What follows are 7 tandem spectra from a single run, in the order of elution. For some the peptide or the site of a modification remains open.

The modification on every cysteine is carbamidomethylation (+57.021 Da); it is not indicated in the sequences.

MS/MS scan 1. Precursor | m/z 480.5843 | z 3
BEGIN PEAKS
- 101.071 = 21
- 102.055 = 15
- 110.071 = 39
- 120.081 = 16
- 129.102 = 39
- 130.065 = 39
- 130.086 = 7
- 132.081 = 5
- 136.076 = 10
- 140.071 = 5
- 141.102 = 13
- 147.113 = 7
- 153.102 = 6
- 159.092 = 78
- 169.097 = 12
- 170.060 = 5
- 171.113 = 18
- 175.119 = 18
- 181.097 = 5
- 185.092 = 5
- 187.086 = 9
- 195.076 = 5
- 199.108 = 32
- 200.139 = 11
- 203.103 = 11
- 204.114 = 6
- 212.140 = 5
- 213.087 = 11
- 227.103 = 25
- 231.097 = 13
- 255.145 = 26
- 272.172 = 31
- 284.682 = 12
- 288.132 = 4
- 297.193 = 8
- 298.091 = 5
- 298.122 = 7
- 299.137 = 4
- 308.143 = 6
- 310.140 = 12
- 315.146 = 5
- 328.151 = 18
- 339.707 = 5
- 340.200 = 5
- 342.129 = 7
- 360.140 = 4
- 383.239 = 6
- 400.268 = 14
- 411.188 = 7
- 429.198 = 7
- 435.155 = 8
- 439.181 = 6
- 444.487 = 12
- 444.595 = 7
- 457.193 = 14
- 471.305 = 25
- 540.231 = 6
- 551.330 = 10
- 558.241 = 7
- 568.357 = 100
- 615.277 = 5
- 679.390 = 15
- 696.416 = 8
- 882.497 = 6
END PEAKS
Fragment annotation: 175.12 = y1 +R | 272.17 = y2 +P | 400.27 = y3 +K | 471.31 = y4 +A | 568.36 = y5 +P | 284.68 = y5^2+ | 696.42 = y6 +Q | 882.50 = y7 +W | 199.11 = b2 +TP | 328.15 = b3 +E | 429.20 = b4 +T | 558.24 = b5 +E | 255.15 = y2-NH3 | 383.24 = y3-NH3 | 551.33 = y5-NH3 | 679.39 = y6-NH3 | 340.20 = y6-NH3^2+ | 181.10 = b2-H2O | 310.14 = b3-H2O | 411.19 = b4-H2O | 540.23 = b5-H2O | 171.11 = a2 | 141.10 = internal PA-CO | 169.10 = internal PA | 200.14 = internal AK | 203.10 = internal ET-CO | 213.09 = internal ET-H2O | 227.10 = internal PE | 231.10 = internal ET | 297.19 = internal PAK | 315.15 = internal WQ | 342.13 = internal ETE-H2O | 360.14 = internal ETE | 457.19 = internal PETE | 101.07 = imm Q | 102.06 = imm E | 159.09 = imm W
Best match: TPETEWQPAKPR
Confidence: almost certain, 98%
Modified residues: none | Molecular formula: C64H98N18O20 | Precursor mass error: +7.3 ppm | Cleavages seen: 10 of 11 | Residues whose order the peaks leave open: T1-P2

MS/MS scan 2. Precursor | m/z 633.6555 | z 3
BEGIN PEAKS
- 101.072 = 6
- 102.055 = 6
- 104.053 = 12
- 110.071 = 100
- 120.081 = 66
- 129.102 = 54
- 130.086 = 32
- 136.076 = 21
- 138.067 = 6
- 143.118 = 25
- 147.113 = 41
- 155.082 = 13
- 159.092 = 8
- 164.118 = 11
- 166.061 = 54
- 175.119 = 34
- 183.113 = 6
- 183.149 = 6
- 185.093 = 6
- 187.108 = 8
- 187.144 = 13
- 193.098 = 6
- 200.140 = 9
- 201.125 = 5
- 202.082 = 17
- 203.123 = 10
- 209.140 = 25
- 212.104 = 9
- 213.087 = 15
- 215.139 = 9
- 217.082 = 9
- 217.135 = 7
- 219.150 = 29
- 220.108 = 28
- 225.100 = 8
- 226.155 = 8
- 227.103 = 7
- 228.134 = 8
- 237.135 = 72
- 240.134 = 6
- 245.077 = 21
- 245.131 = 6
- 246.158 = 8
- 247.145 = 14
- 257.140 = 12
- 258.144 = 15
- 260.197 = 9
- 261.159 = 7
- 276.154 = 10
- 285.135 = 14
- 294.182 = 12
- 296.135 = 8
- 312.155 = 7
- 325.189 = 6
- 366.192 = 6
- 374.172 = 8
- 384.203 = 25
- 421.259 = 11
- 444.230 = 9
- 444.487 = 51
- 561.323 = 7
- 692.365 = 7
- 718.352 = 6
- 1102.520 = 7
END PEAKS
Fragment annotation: 147.11 = y1 +K | 260.20 = y2 +L | 561.32 = y5 +AET | 692.37 = y6 +M | 1102.52 = y10 | 237.14 = b2 +VH | 384.20 = b3 +F | 129.10 = y1-H2O | 130.09 = y1-NH3 | 366.19 = b3-H2O | 209.14 = a2 | 296.14 = internal GTH | 102.06 = imm E | 104.05 = imm M | 110.07 = imm H | 120.08 = imm F
Best match: VHFVSNIDGTHMAETLK
Confidence: highly likely, 90%
Modified residues: none | Molecular formula: C83H131N23O26S | Precursor mass error: +4.8 ppm | Cleavages seen: 7 of 16 | Residues whose order the peaks leave open: V1-H2, V4-I7, D8-H11, A13-T15

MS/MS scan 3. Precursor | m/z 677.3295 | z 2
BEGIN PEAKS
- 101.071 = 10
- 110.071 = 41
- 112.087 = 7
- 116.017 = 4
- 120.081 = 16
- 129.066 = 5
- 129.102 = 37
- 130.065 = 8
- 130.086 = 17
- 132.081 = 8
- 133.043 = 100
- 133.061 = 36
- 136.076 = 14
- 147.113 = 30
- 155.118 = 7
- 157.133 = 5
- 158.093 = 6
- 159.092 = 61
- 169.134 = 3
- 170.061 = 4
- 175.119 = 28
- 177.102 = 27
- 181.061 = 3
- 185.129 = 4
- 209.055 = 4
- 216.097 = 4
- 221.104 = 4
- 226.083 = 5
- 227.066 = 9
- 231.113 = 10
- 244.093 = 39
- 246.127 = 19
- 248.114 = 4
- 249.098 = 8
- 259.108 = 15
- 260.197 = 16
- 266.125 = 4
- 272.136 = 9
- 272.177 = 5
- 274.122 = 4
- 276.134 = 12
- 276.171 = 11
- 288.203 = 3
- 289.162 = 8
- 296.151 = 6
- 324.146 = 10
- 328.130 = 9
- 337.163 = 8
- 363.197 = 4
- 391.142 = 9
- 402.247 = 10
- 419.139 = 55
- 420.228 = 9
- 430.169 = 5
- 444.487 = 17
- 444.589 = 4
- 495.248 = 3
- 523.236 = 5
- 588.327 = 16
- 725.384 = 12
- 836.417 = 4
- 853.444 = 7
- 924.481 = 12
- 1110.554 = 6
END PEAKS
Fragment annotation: 175.12 = y1 +R | 289.16 = y2 +N | 402.25 = y3 +I | 588.33 = y4 +W | 725.38 = y5 +H | 363.20 = y5^2+ | 853.44 = y6 +Q | 924.48 = y7 +A | 1110.55 = y8 +W | 244.09 = b2 +DQ | 430.17 = b3 +W | 158.09 = y1-NH3 | 272.14 = y2-NH3 | 836.42 = y6-NH3 | 226.08 = b2-H2O | 227.07 = b2-NH3 | 216.10 = a2 | 337.16 = internal AQH | 101.07 = imm Q | 110.07 = imm H | 112.09 = imm R-NH3 | 159.09 = imm W
Best match: DQWAQHWINR
Confidence: almost certain, 99%
Modified residues: none | Molecular formula: C61H84N20O16 | Precursor mass error: +5.2 ppm | Cleavages seen: 8 of 9 | Residues whose order the peaks leave open: D1-Q2

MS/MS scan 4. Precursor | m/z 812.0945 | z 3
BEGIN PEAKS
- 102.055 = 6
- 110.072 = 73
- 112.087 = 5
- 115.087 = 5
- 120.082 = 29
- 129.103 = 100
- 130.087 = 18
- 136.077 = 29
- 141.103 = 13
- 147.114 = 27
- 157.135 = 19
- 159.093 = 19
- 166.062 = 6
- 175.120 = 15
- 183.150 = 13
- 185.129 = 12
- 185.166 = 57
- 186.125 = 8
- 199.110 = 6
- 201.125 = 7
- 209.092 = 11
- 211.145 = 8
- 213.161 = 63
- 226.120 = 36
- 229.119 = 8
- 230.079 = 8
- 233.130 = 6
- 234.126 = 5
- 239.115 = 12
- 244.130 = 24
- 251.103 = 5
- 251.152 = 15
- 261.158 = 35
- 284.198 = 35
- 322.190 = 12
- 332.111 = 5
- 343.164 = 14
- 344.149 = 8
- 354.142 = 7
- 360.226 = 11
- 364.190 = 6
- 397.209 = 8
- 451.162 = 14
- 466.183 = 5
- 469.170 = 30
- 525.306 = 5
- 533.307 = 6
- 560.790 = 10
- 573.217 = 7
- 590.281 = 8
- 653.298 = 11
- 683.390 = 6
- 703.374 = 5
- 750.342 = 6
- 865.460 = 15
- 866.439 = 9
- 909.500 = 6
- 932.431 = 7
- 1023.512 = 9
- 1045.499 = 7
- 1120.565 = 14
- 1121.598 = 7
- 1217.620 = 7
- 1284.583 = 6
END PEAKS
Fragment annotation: 147.11 = y1 +K | 261.16 = y2 +N | 360.23 = y3 +V | 590.28 = y5 +DD | 703.37 = y6 +I | 932.43 = y8 +ND | 213.16 = b2 +VI | 284.20 = b3 +A | 129.10 = y1-H2O | 130.09 = y1-NH3 | 244.13 = y2-NH3 | 185.17 = a2 | 322.19 = internal AIH | 332.11 = internal TDD | 343.16 = internal LND | 344.15 = internal DID | 354.14 = internal HTD | 397.21 = internal DPLA | 469.17 = internal HTDD | 525.31 = internal PLADK | 110.07 = imm H
Best match: VIAIHTDDPLADKLNDIDDVNK
Confidence: highly likely, 90%
Modified residues: none | Molecular formula: C105H172N28O38 | Precursor mass error: +9.4 ppm | Cleavages seen: 8 of 21 | Residues whose order the peaks leave open: V1-I2, I4-L14, N15-D16

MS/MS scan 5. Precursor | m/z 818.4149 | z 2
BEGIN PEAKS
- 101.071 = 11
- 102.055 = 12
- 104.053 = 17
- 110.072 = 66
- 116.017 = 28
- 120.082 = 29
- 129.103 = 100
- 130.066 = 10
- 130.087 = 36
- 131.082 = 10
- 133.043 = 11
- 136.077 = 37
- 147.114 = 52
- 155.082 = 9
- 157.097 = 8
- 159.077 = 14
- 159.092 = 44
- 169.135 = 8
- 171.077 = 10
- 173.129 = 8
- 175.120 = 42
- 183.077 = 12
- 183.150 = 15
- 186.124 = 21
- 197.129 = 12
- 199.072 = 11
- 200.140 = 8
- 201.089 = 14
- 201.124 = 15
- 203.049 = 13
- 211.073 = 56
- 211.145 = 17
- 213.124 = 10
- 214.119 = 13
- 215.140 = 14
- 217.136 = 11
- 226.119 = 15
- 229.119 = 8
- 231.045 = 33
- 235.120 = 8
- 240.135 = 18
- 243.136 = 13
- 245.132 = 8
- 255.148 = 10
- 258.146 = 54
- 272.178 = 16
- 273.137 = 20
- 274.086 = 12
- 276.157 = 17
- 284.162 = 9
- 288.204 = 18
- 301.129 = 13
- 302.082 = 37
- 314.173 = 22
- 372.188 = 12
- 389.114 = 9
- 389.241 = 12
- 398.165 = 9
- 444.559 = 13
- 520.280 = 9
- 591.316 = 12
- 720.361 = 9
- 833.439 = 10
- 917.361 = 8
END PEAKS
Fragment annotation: -
Best match: unassigned

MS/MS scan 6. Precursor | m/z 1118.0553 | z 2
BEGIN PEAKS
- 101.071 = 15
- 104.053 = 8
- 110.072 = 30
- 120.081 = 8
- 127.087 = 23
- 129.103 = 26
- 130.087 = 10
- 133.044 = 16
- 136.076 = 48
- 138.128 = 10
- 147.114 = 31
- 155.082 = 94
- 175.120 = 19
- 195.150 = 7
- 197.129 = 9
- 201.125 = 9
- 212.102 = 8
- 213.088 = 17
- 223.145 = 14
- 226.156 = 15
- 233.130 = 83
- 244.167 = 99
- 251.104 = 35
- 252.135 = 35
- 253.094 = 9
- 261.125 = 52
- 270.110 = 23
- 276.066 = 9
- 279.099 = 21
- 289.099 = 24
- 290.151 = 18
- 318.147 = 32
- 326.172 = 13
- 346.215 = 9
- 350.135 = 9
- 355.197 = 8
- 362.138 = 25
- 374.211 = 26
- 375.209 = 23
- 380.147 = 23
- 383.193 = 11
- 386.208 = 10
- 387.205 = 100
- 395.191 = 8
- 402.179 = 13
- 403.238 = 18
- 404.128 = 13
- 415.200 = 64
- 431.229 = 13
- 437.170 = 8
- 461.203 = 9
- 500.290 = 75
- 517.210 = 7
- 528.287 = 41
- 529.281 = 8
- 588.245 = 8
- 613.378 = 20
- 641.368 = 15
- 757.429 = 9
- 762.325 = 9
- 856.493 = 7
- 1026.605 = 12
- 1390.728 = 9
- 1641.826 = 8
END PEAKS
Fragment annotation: -
Best match: no confident match

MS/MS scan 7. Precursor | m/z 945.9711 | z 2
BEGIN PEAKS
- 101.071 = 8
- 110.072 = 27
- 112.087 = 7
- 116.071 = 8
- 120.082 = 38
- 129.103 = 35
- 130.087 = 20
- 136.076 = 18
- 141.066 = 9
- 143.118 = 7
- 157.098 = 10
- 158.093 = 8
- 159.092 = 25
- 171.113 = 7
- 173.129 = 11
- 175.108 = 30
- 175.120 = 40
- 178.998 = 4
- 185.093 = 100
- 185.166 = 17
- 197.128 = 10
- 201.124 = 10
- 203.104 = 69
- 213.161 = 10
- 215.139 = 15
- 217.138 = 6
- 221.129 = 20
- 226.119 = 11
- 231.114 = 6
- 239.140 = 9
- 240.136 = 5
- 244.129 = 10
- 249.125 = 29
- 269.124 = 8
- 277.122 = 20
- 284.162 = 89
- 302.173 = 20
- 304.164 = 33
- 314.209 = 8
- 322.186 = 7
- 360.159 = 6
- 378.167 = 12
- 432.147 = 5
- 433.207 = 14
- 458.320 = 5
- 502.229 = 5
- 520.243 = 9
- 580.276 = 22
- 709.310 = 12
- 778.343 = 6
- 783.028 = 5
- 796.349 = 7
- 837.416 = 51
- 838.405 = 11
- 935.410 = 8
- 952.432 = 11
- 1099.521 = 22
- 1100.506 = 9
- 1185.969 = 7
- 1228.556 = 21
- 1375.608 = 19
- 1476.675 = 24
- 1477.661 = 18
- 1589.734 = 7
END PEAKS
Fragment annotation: 175.12 = y1 +R | 304.16 = y2 +E | 433.21 = y3 +E | 580.28 = y4 +F | 837.42 = y6 +KE | 1099.52 = y8 +FD | 1228.56 = y9 +E | 1476.68 = y11 +TF | 203.10 = b2 +TT | 302.17 = b3 +V | 158.09 = y1-NH3 | 935.41 = y7-NH3 | 185.09 = b2-H2O | 284.16 = b3-H2O | 175.11 = a2 | 173.13 = internal TV-CO | 185.17 = internal VI-CO | 197.13 = internal IT-H2O | 201.12 = internal TV | 213.16 = internal VI | 215.14 = internal IT | 221.13 = internal TF-CO | 231.11 = internal TF-H2O | 244.13 = internal DK | 249.13 = internal TF | 277.12 = internal FE | 314.21 = internal TVI | 360.16 = internal TFE-H2O | 378.17 = internal TFE | 520.24 = internal EFDK | 112.09 = imm R-NH3 | 120.08 = imm F
Best match: TTVITFEFDKEFEER
Confidence: almost certain, 99%
Modified residues: none | Molecular formula: C86H127N19O29 | Precursor mass error: +12.1 ppm | Cleavages seen: 10 of 14 | Residues whose order the peaks leave open: T5-F6, F8-D9, K10-E11

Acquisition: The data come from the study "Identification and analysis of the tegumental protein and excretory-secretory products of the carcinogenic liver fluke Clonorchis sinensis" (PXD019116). Organisms in this study: Rattus norvegicus and Clonorchis sinensis. Protease: trypsin. Acquisition instrument: LTQ Orbitrap Elite.